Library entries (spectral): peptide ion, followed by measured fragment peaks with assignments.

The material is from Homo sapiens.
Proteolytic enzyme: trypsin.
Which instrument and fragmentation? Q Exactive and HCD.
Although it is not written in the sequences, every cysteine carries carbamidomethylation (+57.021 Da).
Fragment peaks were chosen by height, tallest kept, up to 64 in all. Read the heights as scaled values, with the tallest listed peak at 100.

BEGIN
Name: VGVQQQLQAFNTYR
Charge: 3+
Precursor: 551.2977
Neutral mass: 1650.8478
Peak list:
120.082 (100) (imm. F)
129.070 (11)
129.104 (43) (a2)
130.088 (9)
136.077 (20) (imm. Y)
147.079 (11)
147.115 (20)
159.093 (7)
173.131 (10)
175.073 (8)
175.121 (20) (y1)
183.115 (7)
185.167 (21)
201.127 (11)
207.115 (8)
215.142 (7)
229.122 (7)
233.171 (9)
235.108 (7)
240.102 (7)
244.172 (11)
245.081 (15)
246.181 (7)
263.099 (9)
280.115 (28)
292.135 (8)
300.160 (7)
308.112 (7)
376.115 (9)
384.229 (7) (b4)
392.151 (7)
421.722 (35)
439.235 (8) (y3)
441.228 (6)
471.333 (7)
478.256 (8)
485.273 (7)
512.288 (7) (b5)
512.913 (7)
529.313 (10)
553.282 (26) (y4)
617.846 (14)
621.301 (13)
623.314 (8)
640.348 (19) (b6)
674.392 (15)
697.458 (11)
699.316 (6)
700.350 (29) (y5)
703.338 (7)
712.369 (6)
720.365 (8)
727.387 (9)
745.383 (8)
747.368 (6)
757.408 (6)
758.396 (12)
771.386 (46) (y6)
842.435 (56)
858.475 (12)
871.455 (10)
882.431 (11)
899.454 (26) (y7)
942.480 (6)
END
Est. probability: 0.99

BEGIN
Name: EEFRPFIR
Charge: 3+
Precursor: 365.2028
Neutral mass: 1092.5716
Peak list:
84.045 (64) (imm. E-H2O)
84.082 (5)
86.097 (52) (imm. L/I)
102.056 (19) (a1)
110.073 (11)
112.088 (28) (imm. R-NH3)
115.088 (8)
116.072 (3)
120.082 (100) (imm. F)
129.067 (9)
129.105 (6)
130.087 (3)
136.078 (4)
147.115 (6)
157.109 (4) (y1-H2O)
157.136 (5)
158.092 (4) (y1-NH3)
167.083 (8)
170.062 (4)
175.121 (33) (y1)
185.104 (14)
195.079 (19)
201.126 (3)
208.112 (3)
213.089 (17)
217.136 (8) (int(PF-CO))
231.106 (7)
233.166 (4)
241.084 (15) (b2-H2O)
241.650 (3)
245.131 (6) (int(PF))
262.153 (3)
263.626 (9)
266.670 (18) (y4++)
271.182 (4) (y2-NH3)
272.638 (3)
287.154 (17)
288.209 (19) (y2)
294.181 (3)
304.181 (10) (int(FR))
307.701 (3)
315.198 (4)
336.207 (7) (y5-NH3++)
342.153 (6)
344.720 (61) (y5++)
348.170 (3)
415.212 (5)
418.255 (88) (y6++)
435.276 (22) (y3)
473.775 (16) (y7-H2O++)
482.295 (3)
482.777 (15) (y7++)
486.311 (6)
487.331 (3)
515.309 (6) (y4-NH3)
516.265 (3)
526.249 (4)
532.330 (58) (y4)
544.261 (15) (b4-H2O)
547.314 (3)
548.316 (3)
611.331 (5)
616.371 (4)
710.414 (3)
END
Est. probability: 0.99

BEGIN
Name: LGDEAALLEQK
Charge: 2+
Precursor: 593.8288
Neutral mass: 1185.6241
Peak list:
84.046 (8) (imm. E-H2O)
84.082 (17) (imm. K-NH3)
86.098 (100) (imm. L/I)
87.057 (5)
101.072 (6) (imm. Q)
102.056 (14) (imm. E)
104.054 (15)
110.073 (32)
120.082 (12)
129.104 (32) (y1-H2O)
130.088 (9) (y1-NH3)
131.119 (5)
132.083 (7)
136.077 (23)
143.120 (6) (a2)
147.115 (18) (y1)
159.094 (21)
170.063 (8)
171.115 (11) (b2)
175.122 (15)
187.113 (13)
188.108 (5)
201.128 (5)
215.105 (6)
216.100 (5)
226.121 (7)
242.153 (6)
243.142 (5)
244.091 (5)
245.082 (7)
255.154 (8)
258.156 (5)
272.181 (9)
275.172 (7) (y2)
286.144 (11) (b3)
331.201 (11)
355.070 (6)
369.171 (5)
386.212 (6) (y3-H2O)
404.218 (7) (y3)
418.236 (8)
460.257 (8)
508.267 (5)
517.307 (8) (y4)
531.315 (6)
556.298 (5)
565.303 (5)
630.388 (10) (y5)
671.333 (6)
680.346 (11)
701.429 (14) (y6)
718.389 (10)
733.414 (5)
740.893 (9)
741.376 (6)
772.463 (12) (y7)
784.423 (13)
795.379 (9)
857.401 (6)
866.429 (5)
901.512 (5) (y8)
947.542 (8)
970.487 (5)
1073.565 (12) (y10)
END
Est. probability: 0.99

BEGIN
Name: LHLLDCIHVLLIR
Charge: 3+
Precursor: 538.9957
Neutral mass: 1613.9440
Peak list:
120.082 (42)
129.103 (12)
130.088 (6)
136.077 (8)
147.114 (8)
149.046 (12)
159.093 (11)
166.062 (33)
167.057 (18)
169.055 (7)
175.121 (25) (y1)
177.104 (40)
178.137 (9)
183.151 (6)
199.183 (29)
205.099 (12)
223.067 (8)
223.158 (34) (a2)
227.178 (15)
229.117 (6)
234.127 (33)
251.153 (100) (b2)
263.110 (8)
281.053 (11)
283.054 (12)
288.205 (7) (y2)
299.065 (65)
300.941 (8)
301.063 (70)
346.982 (8)
361.029 (12)
364.238 (19) (b3)
375.756 (20) (y6++)
389.153 (9) (int(LDC))
401.291 (9) (y3)
416.045 (8)
417.040 (39)
418.038 (16)
445.222 (11)
501.304 (54)
501.776 (6) (b8++)
502.263 (8)
505.108 (12)
512.309 (14) (y8++)
514.379 (33) (y4)
569.402 (9)
569.823 (18) (y9++)
570.372 (10)
613.452 (43) (y5)
626.372 (36) (y10++)
680.327 (7)
682.917 (50) (y11++)
683.906 (8)
750.508 (48) (y6)
751.498 (23)
752.388 (18) (b6)
753.403 (7)
756.488 (10)
793.418 (7)
851.464 (6)
863.576 (10) (y7)
871.512 (15)
1023.597 (7) (y8)
1138.635 (19) (y9)
END
Est. probability: 0.99